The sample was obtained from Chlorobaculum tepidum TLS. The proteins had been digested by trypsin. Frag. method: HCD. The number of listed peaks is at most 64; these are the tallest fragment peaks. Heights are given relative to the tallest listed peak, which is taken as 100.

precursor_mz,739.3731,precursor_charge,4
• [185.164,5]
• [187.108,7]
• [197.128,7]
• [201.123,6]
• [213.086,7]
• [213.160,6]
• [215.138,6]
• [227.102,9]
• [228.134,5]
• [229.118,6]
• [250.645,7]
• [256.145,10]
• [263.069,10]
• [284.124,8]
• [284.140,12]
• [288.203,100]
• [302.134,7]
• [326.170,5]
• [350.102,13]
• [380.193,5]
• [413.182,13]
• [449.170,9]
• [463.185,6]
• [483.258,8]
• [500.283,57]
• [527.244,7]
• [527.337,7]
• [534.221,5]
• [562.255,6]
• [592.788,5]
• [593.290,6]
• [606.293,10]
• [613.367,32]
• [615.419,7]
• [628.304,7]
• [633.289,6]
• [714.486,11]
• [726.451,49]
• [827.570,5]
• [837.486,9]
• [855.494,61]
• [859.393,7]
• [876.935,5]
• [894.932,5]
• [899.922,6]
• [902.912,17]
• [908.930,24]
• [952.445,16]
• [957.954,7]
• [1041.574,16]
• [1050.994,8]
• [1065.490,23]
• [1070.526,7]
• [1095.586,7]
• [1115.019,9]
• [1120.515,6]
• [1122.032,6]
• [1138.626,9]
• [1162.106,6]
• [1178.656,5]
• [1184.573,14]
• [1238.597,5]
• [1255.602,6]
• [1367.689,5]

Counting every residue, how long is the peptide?
25 residues.

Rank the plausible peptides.
VSDM[+15.9949]IAPEHLELHVDNPWEILPDLR (99%)

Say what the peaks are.
b2 = 187.108, int. DL-CO = 201.123, int. PD = 213.086, int. PE = 227.102, int. DL = 229.118, y4^2 = 250.645, int. PW-CO = 256.145, int. DM[+15.9949] = 263.069, b3-H2O = 284.124, int. PW = 284.140, y2 = 288.203, b3 = 302.134, int. LPD = 326.170, int. SDM[+15.9949] = 350.102, int. EHL = 380.193, int. PWE = 413.182, b4 = 449.170, int. SDM[+15.9949]I = 463.185, y4-NH3 = 483.258, y4 = 500.283, b5 = 562.255, b16^3 = 606.293, y5 = 613.367, b6 = 633.289, y6 = 726.451, y7-H2O = 837.486, y7 = 855.494, b8 = 859.393, b16-H2O^2 = 899.922, b16^2 = 908.930, y8 = 1041.574, b19^2 = 1115.019, y9 = 1138.626, y11 = 1367.689

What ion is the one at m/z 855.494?
m/z 855.494: y7, the last 7 residues (EILPDLR), charge 1+.